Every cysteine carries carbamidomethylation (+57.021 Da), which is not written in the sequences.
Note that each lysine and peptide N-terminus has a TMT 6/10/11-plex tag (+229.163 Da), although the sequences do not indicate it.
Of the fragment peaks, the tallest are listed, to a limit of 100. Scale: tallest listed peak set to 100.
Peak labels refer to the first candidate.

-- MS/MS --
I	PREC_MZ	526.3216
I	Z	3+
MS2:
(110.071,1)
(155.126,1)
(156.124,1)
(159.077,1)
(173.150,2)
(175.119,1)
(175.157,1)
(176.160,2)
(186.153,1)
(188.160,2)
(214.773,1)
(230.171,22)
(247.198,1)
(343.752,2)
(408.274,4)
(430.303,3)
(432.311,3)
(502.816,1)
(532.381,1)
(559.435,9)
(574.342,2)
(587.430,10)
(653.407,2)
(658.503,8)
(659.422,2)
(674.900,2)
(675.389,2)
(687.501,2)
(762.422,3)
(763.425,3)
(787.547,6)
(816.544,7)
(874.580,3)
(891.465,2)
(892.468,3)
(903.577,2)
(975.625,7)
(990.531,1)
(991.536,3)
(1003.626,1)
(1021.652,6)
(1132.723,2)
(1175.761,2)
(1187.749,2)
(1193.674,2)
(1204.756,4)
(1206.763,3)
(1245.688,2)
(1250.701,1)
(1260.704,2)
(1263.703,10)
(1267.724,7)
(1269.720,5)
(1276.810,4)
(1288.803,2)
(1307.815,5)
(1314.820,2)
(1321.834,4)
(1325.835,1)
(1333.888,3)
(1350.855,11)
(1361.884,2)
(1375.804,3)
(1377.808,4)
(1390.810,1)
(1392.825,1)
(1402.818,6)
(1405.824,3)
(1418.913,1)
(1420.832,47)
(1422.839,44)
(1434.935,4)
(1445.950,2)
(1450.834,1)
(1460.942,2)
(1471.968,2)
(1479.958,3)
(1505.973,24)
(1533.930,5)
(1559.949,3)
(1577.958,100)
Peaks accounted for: 762.422 -> y4, 891.465 -> y5 +E, 990.531 -> y6 +V, 587.430 -> b1 +K, 343.752 -> b2 2+ +V, 408.274 -> b3 2+ +E, 559.435 -> a1, 658.503 -> a2, 787.547 -> a3, 230.171 -> tag ion
Putative peptide: KVEQEEK - very low, 35%; or anything else - medium, 65%

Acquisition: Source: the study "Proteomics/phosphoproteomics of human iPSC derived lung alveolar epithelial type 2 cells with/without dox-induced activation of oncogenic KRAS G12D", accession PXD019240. Sampled organism(s): Homo sapiens. Recorded for this sample: strain: iPSC line with NKX2-1 GFP and SFTPC tdTomato reporters; material: iPSC-derived alveolar epithelial type 2 cells; genotype: doxycycline-inducible KRAS G12D in AAVS1; extract: whole proteome; tmt mix: doxycycline vs vehicle. Digestion: trypsin. The data come from Q Exactive HF-X. Charge deconvolution was applied to those fragments whose charge was readable.